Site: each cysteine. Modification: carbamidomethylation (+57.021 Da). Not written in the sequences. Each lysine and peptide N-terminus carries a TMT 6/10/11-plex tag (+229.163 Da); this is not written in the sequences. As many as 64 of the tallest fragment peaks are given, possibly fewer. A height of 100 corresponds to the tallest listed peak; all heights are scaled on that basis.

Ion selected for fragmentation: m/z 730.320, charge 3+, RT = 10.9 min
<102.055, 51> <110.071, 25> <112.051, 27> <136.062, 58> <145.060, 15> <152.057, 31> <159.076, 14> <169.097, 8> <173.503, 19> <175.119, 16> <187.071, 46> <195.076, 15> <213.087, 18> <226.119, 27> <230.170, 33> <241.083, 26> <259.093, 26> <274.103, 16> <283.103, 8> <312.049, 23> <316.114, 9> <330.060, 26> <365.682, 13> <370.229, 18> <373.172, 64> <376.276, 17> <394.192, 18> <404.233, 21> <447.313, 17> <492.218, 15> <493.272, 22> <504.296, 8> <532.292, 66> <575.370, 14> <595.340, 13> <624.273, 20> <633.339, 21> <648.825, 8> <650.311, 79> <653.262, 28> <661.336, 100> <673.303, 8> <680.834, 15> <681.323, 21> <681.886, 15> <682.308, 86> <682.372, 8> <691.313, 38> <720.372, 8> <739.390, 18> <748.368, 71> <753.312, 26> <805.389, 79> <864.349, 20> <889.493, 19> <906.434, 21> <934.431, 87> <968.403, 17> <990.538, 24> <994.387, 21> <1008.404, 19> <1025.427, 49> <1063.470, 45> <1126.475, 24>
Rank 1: SSQESGEETGSQENHPQE - 99%
Theoretical neutral mass: 2187.9355 Da
Bonds covered: 12 of 17
Species: Homo sapiens
Neutral mass: 2187.938 Da
Cleavage: one end was not made by the enzyme
Order not shown by the fragments: S1-S2, S11-Q12, N14-H15, P16-E18
Peak assignments:
ion	m/z
y3	373.172
y5	624.273
y6	753.312
y8	968.403
y9	1025.427
y10	1126.475
b2	404.233
b3	532.292
b4	661.336
b5	748.368
b6	805.389
b7	934.431
b8	1063.470
y2-NH3	259.093
y4-H2O	492.218
y7-NH3	864.349
y9-NH3	1008.404
a3	504.296
a4	633.339
a5	720.372
a7	906.434
int(SG)	145.060
int(TG)	159.076
int(GE)	187.071
int(PQ)	226.119
int(ESG)	274.103
int(GEE)	316.114
imm(E)	102.055
imm(H)	110.071
whole tag	230.170

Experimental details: Organism: Homo sapiens. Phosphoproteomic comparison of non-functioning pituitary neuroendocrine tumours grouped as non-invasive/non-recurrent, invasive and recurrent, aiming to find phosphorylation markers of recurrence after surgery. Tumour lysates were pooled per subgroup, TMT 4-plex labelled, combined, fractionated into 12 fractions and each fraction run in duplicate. Experimental condition: material: pituitary tumour tissue; clinical group: non-functioning pituitary tumour; extract: TiO2 phosphopeptide enrichment; tmt channels: non-invasive/non-recurrent (126), invasive (127, 129), recurrent (130); fraction: bRPLC fraction 8. The digesting enzyme was trypsin. Fragmentation: HCD; instrument: LTQ Orbitrap.